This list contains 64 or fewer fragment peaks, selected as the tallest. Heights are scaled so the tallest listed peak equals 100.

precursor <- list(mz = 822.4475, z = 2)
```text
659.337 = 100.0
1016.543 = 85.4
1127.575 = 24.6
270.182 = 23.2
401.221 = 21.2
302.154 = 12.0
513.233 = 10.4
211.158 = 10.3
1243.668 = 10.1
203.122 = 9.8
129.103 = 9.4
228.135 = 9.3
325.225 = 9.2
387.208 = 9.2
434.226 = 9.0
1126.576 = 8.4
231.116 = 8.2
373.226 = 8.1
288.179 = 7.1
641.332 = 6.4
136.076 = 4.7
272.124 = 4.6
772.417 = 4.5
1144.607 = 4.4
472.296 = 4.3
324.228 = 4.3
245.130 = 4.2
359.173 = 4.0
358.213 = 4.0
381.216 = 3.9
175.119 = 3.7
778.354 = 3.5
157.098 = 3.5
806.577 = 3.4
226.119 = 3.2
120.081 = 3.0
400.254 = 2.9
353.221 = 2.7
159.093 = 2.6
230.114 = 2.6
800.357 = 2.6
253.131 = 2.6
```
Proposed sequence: VGIMVQPFIPQSAEK
Match confidence: 99%
Modified residues: none
Molecular formula: C75H122N18O21S
Precursor error: +3.2 ppm
Bond coverage: 8 of 14
Order not shown by the fragments: V1-G2, P7-F8, P10-Q11, S12-K15
Peak labels: 659.337 = y6 | 1016.543 = y9 | 1127.575 = y10-NH3 | 270.182 = b3 | 401.221 = b4 | 302.154 = int. GIM | 513.233 = int. PQSAE | 1243.668 = y11 | 203.122 = int. MV-CO | 129.103 = a2 | 228.135 = int. VQ | 434.226 = y4 | 231.116 = int. MV | 373.226 = a4 | 641.332 = y6-H2O | 772.417 = y7 | 1144.607 = y10 | 245.130 = int. PF | 359.173 = int. MVQ | 358.213 = int. PFI | 157.098 = b2 | 226.119 = int. QP | 120.081 = immonium F

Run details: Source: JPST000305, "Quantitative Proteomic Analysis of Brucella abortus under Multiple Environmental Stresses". The biological material was derived from Brucella abortus. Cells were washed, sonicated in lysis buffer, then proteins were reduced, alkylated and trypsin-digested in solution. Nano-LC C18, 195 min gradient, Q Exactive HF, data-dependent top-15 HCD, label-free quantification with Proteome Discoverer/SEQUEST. Recorded for this sample: strain: 104-M; material: cells. Proteolytic enzyme: trypsin.